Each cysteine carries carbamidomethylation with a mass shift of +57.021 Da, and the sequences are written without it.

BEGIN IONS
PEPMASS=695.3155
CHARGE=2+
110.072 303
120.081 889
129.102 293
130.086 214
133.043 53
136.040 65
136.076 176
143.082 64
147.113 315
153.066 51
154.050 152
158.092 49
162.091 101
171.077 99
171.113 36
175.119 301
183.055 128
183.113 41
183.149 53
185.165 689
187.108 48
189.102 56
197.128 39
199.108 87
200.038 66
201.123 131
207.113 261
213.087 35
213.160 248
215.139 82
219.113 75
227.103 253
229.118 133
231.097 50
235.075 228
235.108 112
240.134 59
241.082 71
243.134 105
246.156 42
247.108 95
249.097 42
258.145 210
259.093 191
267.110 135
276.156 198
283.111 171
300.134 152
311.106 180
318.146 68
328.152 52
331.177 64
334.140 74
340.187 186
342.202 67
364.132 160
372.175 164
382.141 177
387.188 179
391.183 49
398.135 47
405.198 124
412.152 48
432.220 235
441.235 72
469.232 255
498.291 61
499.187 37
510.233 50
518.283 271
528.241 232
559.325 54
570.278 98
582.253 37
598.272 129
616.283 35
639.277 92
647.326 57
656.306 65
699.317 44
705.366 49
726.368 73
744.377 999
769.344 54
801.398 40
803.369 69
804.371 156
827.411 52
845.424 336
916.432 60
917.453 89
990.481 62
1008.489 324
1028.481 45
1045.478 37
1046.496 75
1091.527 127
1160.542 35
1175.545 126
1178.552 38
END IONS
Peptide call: FSM[+15.9949]YTPELEEK
Conf.: confident
Competing matches: none
PTMs: oxidation on M3 | Calculated monoisotopic mass: 1388.6170 Da | Precursor error: -0.4 ppm | Intensity explained: 49% | Cleavages seen: 9 of 10 | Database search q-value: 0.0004 | Organism: Spodoptera frugiperda | Observed mass: 1388.616 Da | Order taken from the database: F1-S2
Peak assignments:
y1: 147.11
y2: 276.16
y3: 405.20
y4: 518.28
y5: 647.33
y6: 744.38
y7: 845.42
y8: 1008.49
b2: 235.11
b3: 382.14
y1-H2O: 129.10
y1-NH3: 130.09
y2-H2O: 258.15
y3-H2O: 387.19
y6-H2O: 726.37
y7-H2O: 827.41
y8-H2O: 990.48
y9-CH4SO: 1091.53
y10-CH4SO: 1178.55
b3-CH4SO: 318.15
b3-H2O: 364.13
b5-CH4SO: 582.25
a2: 207.11
int(TPE): 328.15
int(PEL): 340.19
int(ELE): 372.18
int(SM[+15.9949]Y): 398.14
int(M[+15.9949]YT): 412.15
int(TPEL): 441.24
int(PELE): 469.23
int(SM[+15.9949]YT): 499.19
int(PELEE): 598.27
immonium F: 120.08
immonium Y: 136.08

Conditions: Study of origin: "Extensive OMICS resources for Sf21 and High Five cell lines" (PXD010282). The study's record names Spodoptera frugiperda and Trichoplusia ni. Sample conditions: strain: Sf21; material: cells; extract: tryptic peptides, high pH reversed-phase prefractionated; method: MaxQuant Andromeda peak list, HCD FTMS. The peptides result from digestion with trypsin. Where isotope peaks gave a fragment's charge, it was converted to its singly charged m/z.